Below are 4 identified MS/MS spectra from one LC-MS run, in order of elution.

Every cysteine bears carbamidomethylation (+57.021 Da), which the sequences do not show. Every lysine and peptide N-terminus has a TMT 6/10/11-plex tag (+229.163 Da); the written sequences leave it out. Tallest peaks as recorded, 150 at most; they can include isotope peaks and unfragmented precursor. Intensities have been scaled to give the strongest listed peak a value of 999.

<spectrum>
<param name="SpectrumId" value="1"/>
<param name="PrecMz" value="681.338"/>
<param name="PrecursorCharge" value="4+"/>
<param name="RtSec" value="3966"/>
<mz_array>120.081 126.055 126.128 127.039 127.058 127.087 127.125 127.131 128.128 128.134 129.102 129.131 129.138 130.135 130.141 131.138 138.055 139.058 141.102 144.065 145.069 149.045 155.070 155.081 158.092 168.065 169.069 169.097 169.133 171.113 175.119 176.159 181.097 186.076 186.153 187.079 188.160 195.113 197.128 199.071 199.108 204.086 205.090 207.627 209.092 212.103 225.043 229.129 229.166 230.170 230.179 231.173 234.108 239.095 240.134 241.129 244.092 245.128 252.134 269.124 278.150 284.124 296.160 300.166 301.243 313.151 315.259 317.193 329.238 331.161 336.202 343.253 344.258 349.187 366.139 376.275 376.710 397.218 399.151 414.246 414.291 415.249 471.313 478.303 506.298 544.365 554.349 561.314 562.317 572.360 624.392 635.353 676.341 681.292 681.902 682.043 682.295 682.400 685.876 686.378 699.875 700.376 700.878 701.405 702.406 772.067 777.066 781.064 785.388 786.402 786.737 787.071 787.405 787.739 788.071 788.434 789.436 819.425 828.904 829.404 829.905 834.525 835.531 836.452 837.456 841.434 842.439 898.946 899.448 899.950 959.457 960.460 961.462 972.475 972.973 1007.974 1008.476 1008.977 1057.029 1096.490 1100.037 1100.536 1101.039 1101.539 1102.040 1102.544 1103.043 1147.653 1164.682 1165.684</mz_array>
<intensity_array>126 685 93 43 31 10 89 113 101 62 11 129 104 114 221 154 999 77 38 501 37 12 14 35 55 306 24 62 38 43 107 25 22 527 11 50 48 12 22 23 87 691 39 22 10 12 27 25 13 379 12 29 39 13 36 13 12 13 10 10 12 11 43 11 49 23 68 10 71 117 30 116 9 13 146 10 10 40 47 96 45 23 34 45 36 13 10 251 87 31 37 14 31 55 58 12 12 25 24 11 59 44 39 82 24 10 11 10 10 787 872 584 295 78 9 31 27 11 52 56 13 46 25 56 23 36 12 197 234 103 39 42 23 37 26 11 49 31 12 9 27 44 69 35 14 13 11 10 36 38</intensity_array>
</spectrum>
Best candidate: LAGTESPVREEPGEDFPAAR with O-linked sugar of composition HexNAc1Hex1 (+365.132 Da); the site is not settled (90%)
Marked peaks:
  120.081 imm F
  126.128 reporter ion
  127.087 internal PG-CO
  127.125 reporter ion
  127.131 reporter ion
  128.128 reporter ion
  128.134 reporter ion
  129.131 reporter ion
  129.138 reporter ion
  130.135 reporter ion
  130.141 reporter ion
  131.138 reporter ion
  138.055 HexNAc fragment
  139.058 HexNAc fragment M+1
  141.102 internal PA-CO
  144.065 HexNAc fragment
  145.069 HexNAc fragment M+1
  155.081 internal PG
  158.092 y1-NH3
  168.065 HexNAc-2H2O
  169.069 HexNAc-2H2O M+1
  169.097 internal PA
  169.133 internal PV-CO
  175.119 y1
  186.076 HexNAc-H2O
  187.079 HexNAc-H2O M+1
  197.128 internal PV
  204.086 HexNAc
  205.090 HexNAc M+1
  207.627 y4^2
  229.129 y2-NH3
  230.170 tag ion
  231.173 tag ion M+1
  240.134 internal PAA
  245.128 internal FP
  284.124 internal EPG
  300.166 y3-NH3
  315.259 a1
  343.253 b1
  344.258 b1 M+1
  366.139 HexHexNAc
  397.218 y4-NH3
  399.151 internal PGED
  414.246 y4
  414.291 b2
  415.249 y4 M+1
  471.313 b3
  544.365 a4
  554.349 b4-H2O
  561.314 y5
  562.317 y5 M+1
  572.360 b4
  635.353 b10^2
  676.341 y6
  699.875 b11^2
  700.376 b11^2 M+1
  700.878 b11^2 M+2
  701.405 b5
  702.406 b5 M+1
  786.402 Y0^3
  786.737 Y0^3 M+1
  787.071 Y0^3 M+2
  787.405 Y0^3 M+3
  788.434 b6
  789.436 b6 M+1
  828.904 y15^2
  829.404 y15^2 M+1
  829.905 y15^2 M+2
  841.434 b14^2
  898.946 b15^2
  899.448 b15^2 M+1
  899.950 b15^2 M+2
  959.457 y9
  960.460 y9 M+1
  961.462 y9 M+2
  972.475 b16^2
  972.973 b16^2 M+1
  1007.974 y19^2

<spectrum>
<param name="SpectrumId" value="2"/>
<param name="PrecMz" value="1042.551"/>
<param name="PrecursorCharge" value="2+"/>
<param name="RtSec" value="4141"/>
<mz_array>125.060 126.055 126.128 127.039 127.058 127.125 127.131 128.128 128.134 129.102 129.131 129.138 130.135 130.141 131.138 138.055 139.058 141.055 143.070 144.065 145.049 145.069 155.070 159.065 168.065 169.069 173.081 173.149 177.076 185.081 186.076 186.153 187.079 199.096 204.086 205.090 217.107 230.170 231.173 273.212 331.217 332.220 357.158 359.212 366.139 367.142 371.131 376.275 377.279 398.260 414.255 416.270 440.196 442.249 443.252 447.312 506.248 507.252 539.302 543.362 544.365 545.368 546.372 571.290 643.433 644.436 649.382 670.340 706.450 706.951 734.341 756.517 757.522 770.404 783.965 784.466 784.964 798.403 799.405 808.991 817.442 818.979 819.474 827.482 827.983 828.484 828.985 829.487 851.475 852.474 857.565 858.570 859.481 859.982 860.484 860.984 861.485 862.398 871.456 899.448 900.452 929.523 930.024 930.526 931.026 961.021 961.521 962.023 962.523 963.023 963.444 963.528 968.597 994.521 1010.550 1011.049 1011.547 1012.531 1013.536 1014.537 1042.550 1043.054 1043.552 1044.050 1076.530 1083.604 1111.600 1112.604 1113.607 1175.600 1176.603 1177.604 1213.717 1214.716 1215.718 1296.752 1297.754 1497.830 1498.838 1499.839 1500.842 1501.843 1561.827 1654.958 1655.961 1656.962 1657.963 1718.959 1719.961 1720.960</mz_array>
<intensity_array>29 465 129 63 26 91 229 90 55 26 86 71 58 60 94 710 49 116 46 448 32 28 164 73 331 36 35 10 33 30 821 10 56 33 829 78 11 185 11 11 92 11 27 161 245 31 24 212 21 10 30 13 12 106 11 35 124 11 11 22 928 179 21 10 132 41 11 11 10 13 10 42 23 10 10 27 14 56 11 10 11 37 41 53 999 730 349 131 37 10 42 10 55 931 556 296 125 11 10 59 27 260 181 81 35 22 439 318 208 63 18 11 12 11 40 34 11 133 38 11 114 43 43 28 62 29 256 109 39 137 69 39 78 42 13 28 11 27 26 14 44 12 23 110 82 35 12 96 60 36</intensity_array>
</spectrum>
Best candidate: EM[+15.9949]PMQT[+365.1322]LVPAK (90%)
Calculated mass: 2083.0834 Da
Bond coverage: 8 of 10
Marked peaks:
  126.128 reporter ion
  127.125 reporter ion
  127.131 reporter ion
  128.128 reporter ion
  128.134 reporter ion
  129.131 reporter ion
  129.138 reporter ion
  130.135 reporter ion
  130.141 reporter ion
  131.138 reporter ion
  138.055 HexNAc fragment
  139.058 HexNAc fragment M+1
  144.065 HexNAc fragment
  145.069 HexNAc fragment M+1
  168.065 HexNAc-2H2O
  169.069 HexNAc-2H2O M+1
  186.076 HexNAc-H2O
  187.079 HexNAc-H2O M+1
  204.086 HexNAc
  205.090 HexNAc M+1
  230.170 tag ion
  231.173 tag ion M+1
  331.217 a1
  332.220 a1 M+1
  357.158 internal PMQ
  359.212 b1
  366.139 HexHexNAc
  367.142 HexHexNAc M+1
  376.275 y1
  377.279 y1 M+1
  442.249 b2-CH4SO
  443.252 b2-CH4SO M+1
  447.312 y2
  506.248 b2
  507.252 b2 M+1
  539.302 b3-CH4SO
  544.365 y3
  545.368 y3 M+1
  546.372 y3 M+2
  571.290 internal PMQTL
  643.433 y4
  644.436 y4 M+1
  670.340 b4-CH4SO
  756.517 y5
  757.522 y5 M+1
  798.403 b5-CH4SO
  799.405 b5-CH4SO M+1
  857.565 y6
  858.570 y6 M+1
  859.982 Y0^2
  860.484 Y0^2 M+1
  860.984 Y0^2 M+2
  861.485 Y0^2 M+3
  862.398 b5
  899.448 b6-CH4SO
  900.452 b6-CH4SO M+1
  961.521 Y1^2
  962.023 Y1^2 M+1
  962.523 Y1^2 M+2
  963.023 Y1^2 M+3
  963.444 b6
  968.597 y7-NH3
  1010.550 p-CH4SO^2
  1011.049 p-CH4SO^2 M+1
  1011.547 p-CH4SO^2 M+2
  1012.531 b7-CH4SO
  1013.536 b7-CH4SO M+1
  1014.537 b7-CH4SO M+2
  1042.550 p^2
  1043.054 p^2 M+1
  1043.552 p^2 M+2
  1044.050 p^2 M+3
  1076.530 b7
  1111.600 b8-CH4SO
  1112.604 b8-CH4SO M+1
  1113.607 b8-CH4SO M+2
  1175.600 b8
  1176.603 b8 M+1
  1177.604 b8 M+2
  1213.717 y9
  1214.716 y9 M+1
  1215.718 y9 M+2
  1296.752 y10-CH4SO
  1297.754 y10-CH4SO M+1
  1718.959 Y0
  1719.961 Y0 M+1
  1720.960 Y0 M+2

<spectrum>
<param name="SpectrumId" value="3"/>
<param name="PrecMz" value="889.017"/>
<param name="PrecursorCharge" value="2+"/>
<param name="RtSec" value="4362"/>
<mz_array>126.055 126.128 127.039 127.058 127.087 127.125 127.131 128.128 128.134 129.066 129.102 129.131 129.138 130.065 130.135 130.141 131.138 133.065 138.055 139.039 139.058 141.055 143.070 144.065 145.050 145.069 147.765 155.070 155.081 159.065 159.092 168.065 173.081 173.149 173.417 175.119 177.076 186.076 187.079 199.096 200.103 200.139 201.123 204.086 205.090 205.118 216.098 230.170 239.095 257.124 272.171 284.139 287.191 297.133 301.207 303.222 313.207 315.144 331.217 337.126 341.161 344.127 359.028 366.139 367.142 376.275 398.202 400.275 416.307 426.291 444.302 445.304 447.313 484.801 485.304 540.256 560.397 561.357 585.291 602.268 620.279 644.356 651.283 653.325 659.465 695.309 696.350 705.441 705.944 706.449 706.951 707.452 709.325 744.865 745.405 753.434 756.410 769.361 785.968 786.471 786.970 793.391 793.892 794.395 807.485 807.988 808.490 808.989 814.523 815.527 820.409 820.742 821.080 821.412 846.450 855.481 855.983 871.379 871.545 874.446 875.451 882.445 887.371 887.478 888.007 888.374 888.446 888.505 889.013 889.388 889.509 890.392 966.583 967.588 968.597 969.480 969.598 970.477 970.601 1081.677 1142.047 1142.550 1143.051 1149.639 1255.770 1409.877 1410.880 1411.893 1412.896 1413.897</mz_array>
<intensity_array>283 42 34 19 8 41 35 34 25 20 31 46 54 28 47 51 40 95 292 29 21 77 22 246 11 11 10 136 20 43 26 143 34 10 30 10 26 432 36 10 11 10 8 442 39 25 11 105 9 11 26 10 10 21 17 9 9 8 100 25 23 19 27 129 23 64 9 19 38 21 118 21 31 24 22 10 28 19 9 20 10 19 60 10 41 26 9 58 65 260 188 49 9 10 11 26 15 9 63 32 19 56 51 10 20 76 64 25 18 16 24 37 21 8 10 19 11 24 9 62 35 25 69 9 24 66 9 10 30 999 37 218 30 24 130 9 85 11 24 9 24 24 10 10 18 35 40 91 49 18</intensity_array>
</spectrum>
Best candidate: T[+365.1322]IPPDVIAK (90%)
Calculated mass: 1776.0174 Da
Bond coverage: 7 of 8
Marked peaks:
  126.128 reporter ion
  127.125 reporter ion
  127.131 reporter ion
  128.128 reporter ion
  128.134 reporter ion
  129.131 reporter ion
  129.138 reporter ion
  130.135 reporter ion
  130.141 reporter ion
  131.138 reporter ion
  138.055 HexNAc fragment
  139.058 HexNAc fragment M+1
  144.065 HexNAc fragment
  145.069 HexNAc fragment M+1
  168.065 HexNAc-2H2O
  186.076 HexNAc-H2O
  187.079 HexNAc-H2O M+1
  204.086 HexNAc
  205.090 HexNAc M+1
  230.170 tag ion
  303.222 a1
  331.217 b1
  366.139 HexHexNAc
  367.142 HexHexNAc M+1
  376.275 y1
  416.307 a2
  426.291 b2-H2O
  444.302 b2
  445.304 b2 M+1
  447.313 y2
  484.801 y7^2
  485.304 y7^2 M+1
  560.397 y3
  659.465 y4
  706.449 Y0^2
  706.951 Y0^2 M+1
  707.452 Y0^2 M+2
  753.434 b5
  807.988 Y1^2
  808.490 Y1^2 M+1
  808.989 Y1^2 M+2
  871.545 y6
  889.013 p^2
  889.509 p^2 M+1
  968.597 y7
  969.598 y7 M+1
  970.601 y7 M+2
  1081.677 y8
  1411.893 Y0
  1412.896 Y0 M+1
  1413.897 Y0 M+2

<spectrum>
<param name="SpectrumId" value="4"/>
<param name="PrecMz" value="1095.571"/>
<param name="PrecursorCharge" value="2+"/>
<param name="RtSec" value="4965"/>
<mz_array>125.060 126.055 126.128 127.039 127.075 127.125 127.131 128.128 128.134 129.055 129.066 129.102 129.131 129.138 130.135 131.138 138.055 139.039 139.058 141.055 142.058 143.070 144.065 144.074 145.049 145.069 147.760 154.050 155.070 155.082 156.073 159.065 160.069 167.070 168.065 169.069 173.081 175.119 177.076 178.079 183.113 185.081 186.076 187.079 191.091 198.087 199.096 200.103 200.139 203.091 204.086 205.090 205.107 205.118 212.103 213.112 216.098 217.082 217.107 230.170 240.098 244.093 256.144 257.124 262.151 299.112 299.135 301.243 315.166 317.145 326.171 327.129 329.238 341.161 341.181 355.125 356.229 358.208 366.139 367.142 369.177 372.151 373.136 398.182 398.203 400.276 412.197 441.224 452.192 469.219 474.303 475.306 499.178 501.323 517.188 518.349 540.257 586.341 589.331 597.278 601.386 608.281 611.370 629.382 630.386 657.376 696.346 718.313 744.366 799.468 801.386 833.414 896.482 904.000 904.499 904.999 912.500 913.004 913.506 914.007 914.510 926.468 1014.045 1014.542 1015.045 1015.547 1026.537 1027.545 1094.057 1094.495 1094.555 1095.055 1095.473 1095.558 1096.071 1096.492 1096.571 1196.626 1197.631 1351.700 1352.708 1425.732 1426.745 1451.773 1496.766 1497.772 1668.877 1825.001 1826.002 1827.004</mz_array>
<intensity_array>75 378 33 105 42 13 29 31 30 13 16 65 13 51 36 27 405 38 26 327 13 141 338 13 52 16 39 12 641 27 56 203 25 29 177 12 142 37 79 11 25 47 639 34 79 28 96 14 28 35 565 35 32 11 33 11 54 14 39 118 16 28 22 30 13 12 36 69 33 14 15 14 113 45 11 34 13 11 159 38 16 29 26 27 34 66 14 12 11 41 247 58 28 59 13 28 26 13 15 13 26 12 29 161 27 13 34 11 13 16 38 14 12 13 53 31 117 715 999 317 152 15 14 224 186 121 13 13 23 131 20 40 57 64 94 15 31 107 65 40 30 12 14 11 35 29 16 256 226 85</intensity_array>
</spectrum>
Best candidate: VATQPADNPLDVLSR plus O-linked sugar of composition HexNAc1Hex1 (+365.132 Da), site not determined (90%)
Marked peaks:
  126.128 reporter ion
  127.125 reporter ion
  127.131 reporter ion
  128.128 reporter ion
  128.134 reporter ion
  129.131 reporter ion
  129.138 reporter ion
  130.135 reporter ion
  131.138 reporter ion
  138.055 HexNAc fragment
  139.058 HexNAc fragment M+1
  144.065 HexNAc fragment
  145.069 HexNAc fragment M+1
  168.065 HexNAc-2H2O
  169.069 HexNAc-2H2O M+1
  175.119 y1
  186.076 HexNAc-H2O
  187.079 HexNAc-H2O M+1
  204.086 HexNAc
  205.090 HexNAc M+1
  212.103 internal NP
  230.170 tag ion
  262.151 y2
  301.243 a1
  326.171 internal PLD
  327.129 internal DNP
  329.238 b1
  358.208 y3-NH3
  366.139 HexHexNAc
  367.142 HexHexNAc M+1
  398.203 internal ATQP
  400.276 b2
  474.303 y4
  475.306 y4 M+1
  501.323 b3
  589.331 y5
  601.386 a4
  611.370 b4-H2O
  629.382 b4
  630.386 b4 M+1
  799.468 y7
  896.482 y8-NH3
  912.500 b7
  913.004 Y0^2
  913.506 y8
  914.510 y8 M+1
  1014.542 Y1^2
  1015.045 Y1^2 M+1
  1015.547 Y1^2 M+2
  1026.537 b8
  1027.545 b8 M+1
  1196.626 y11
  1197.631 y11 M+1
  1351.700 b11
  1352.708 b11 M+1
  1425.732 y13
  1426.745 y13 M+1
  1496.766 y14
  1497.772 y14 M+1
  1825.001 Y0
  1826.002 Y0 M+1
  1827.004 Y0 M+2

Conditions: The sample originates from Homo sapiens. The study asks which biological pathways depend on each of the three main O-glycan initiating enzymes (GalNAc-T1, T2, T3) in keratinocytes. Isogenic HaCaT knockout lines were compared with wild type using transcriptomics, phosphoproteomics and differential O-glycoproteomics. These runs are high pH fractions of one TMT10plex-labelled mix of wild type and knockout clones, enriched for O-glycopeptides by Jacalin lectin. Sample conditions: run type: fraction series; strain: HaCaT; material: keratinocyte cell line; extract: Jacalin lectin enriched desialylated O-glycopeptides; method: TMT10plex, Orbitrap Fusion, HCD/ETD; mixed conditions: wild type, GALNT1 knockout, GALNT2 knockout, GALNT3 knockout (three clones each); fraction: high pH fraction 4. The protease used was trypsin.